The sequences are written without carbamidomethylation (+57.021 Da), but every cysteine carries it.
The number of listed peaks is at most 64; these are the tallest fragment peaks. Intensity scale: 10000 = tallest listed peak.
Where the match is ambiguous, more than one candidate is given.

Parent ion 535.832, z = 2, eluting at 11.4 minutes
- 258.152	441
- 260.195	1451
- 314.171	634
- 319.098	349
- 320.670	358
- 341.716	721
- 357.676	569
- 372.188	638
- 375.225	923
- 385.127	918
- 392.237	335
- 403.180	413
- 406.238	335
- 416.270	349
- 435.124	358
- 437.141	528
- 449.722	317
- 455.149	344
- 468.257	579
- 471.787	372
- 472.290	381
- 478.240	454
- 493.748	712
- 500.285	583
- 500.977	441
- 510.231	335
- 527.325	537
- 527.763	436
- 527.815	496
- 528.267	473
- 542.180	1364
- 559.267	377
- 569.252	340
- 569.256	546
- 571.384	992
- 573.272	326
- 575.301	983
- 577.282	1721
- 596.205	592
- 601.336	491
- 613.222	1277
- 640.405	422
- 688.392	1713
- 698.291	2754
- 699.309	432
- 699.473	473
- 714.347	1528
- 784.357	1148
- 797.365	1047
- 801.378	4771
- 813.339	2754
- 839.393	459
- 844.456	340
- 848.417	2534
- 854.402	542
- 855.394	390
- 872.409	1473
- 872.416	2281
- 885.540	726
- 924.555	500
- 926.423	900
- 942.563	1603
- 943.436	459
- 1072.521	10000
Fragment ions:
260.20  y2 +LK
571.38  y5 +PIT
699.47  y6 +K
885.54  y8 +AD
942.56  y9 +G
471.79  y9(2+)
372.19  b4
500.29  b5 +K
406.24  b8(2+) +PIT
924.56  b9 +L
472.29  a5
527.33  precursor-NH3(2+)
Potential peptides: {"KGADKPITLK": "probable"}
Elemental formula: C48H87N13O14
Cleavages seen: 6 of 9
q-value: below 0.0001
Protein: Carboxyl-terminal protease (BruAb1_1816, Q57B53)
Protein positions: 172-181
Species: Brucella abortus
Precursor neutral mass: 1069.649 Da
Order not fixed by the main ion series: A3-D4, P6-T8
Probably mixed in: SLASHSDDLK (2+, m/z 536.77): y3 375.23, y5 577.28, y6 714.35, y7 801.38, b8 813.34, y8 872.41, b9 926.42

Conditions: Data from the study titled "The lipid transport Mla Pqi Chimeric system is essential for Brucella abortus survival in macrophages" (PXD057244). Source organism: Brucella abortus. Experimental condition: material: cell lysate; extract: Strep-tag affinity pull-down of MpcA (MagStrep XT beads). Protease used: trypsin. The instrument in this experiment was timsTOF Pro.